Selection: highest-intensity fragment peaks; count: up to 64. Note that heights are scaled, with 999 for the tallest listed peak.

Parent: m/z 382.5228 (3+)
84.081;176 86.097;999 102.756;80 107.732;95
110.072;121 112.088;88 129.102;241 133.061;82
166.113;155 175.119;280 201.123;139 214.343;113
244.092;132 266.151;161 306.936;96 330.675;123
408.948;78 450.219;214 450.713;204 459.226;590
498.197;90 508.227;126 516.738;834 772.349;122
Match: LDQEEAERR
ID confidence: 99%
Elemental formula: C45H76N16O19 | Calculated monoisotopic mass: 1144.5473 Da | Mass error: -0.6 ppm | Matched intensity: 78% | Cleavages seen: 6 of 8 | Source protein: Eisosome protein 1 (ASPBRDRAFT_45014, A0A1L9UGF9) | Organism: Aspergillus brasiliensis | Observed mass: 1144.547 Da
Ion assignments: imm L/I (86.097), imm R-NH3 (112.088), y2++ (166.113), y1+ (175.119), a2+ (201.123), DQ internal (244.092), y4++ (266.151), y5++ (330.675), y7-H2O++ (450.219), y7-NH3++ (450.713), y7++ (459.226), y8-NH3++ (508.227), y8++ (516.738), y6-NH3+ (772.349)

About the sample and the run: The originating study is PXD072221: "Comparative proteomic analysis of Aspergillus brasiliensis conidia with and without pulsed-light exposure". The sample originates from Aspergillus brasiliensis CBS 101740. Sample details: strain: CBS 101740; material: conidia; treatment: pulsed light; dose: 1.24 J/cm2. The sample was digested using trypsin. Note that the instrument was Q Exactive HF.